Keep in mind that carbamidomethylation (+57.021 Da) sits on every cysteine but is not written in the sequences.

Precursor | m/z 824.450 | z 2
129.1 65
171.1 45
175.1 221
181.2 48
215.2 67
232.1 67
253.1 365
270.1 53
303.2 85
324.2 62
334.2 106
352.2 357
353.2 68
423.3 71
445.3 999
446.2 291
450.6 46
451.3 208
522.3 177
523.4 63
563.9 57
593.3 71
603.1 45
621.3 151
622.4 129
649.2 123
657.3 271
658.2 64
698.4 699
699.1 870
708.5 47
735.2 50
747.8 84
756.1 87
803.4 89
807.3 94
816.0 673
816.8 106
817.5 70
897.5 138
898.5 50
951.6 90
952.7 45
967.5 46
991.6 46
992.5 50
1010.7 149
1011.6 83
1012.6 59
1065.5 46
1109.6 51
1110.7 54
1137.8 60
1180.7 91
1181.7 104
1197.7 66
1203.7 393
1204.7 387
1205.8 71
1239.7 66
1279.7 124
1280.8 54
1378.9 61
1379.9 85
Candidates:
* HDVVAVLTRPDAAAGR (confidence 99%)
Chemical formula: C70H118N24O22; Share of listed intensity explained: 60%; Protein: Methionyl-tRNA formyltransferase (fmt, A0QWU2); Protein positions: 25-40; Order not fixed by the main ion series: L7-R9, P10-D11
Assigned peaks:
| m/z | ion |
|---|---|
| 175.1 | y1 |
| 215.2 | y2-NH3 |
| 232.1 | y2 |
| 253.1 | b2 |
| 303.2 | y3 |
| 324.2 | a3 |
| 334.2 | b3-H2O |
| 352.2 | b3 |
| 353.2 | b3 iso1 |
| 423.3 | a4 |
| 445.3 | y5 |
| 446.2 | y5 iso1 |
| 451.3 | b4 |
| 522.3 | b5 |
| 523.4 | b5 iso1 |
| 563.9 | y11++ |
| 593.3 | a6 |
| 621.3 | b6 |
| 649.2 | y13++ |
| 657.3 | y7 |
| 658.2 | y7 iso1 |
| 698.4 | y14++ |
| 756.1 | y15++ |
| 817.5 | b8-H2O |
| 897.5 | y9-NH3 |
| 898.5 | y9-NH3 iso1 |
| 991.6 | b9 |
| 1109.6 | y11-NH3 |
| 1180.7 | y12-NH3 |
| 1197.7 | y12 |
| 1203.7 | b11 |
| 1279.7 | y13-NH3 |
| 1280.8 | y13-NH3 iso1 |
| 1378.9 | y14-NH3 |

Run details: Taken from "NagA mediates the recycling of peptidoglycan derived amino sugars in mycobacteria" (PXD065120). The biological material was derived from Mycolicibacterium smegmatis. Sample conditions: material: whole cells; medium: Middlebrook 7H9; time: mid-exponential phase (OD600 0.8); genotype: wild type. enzyme=trypsin. MS instrument: Orbitrap Fusion. Fragments were measured at unit resolution, so match them within 0.5 m/z.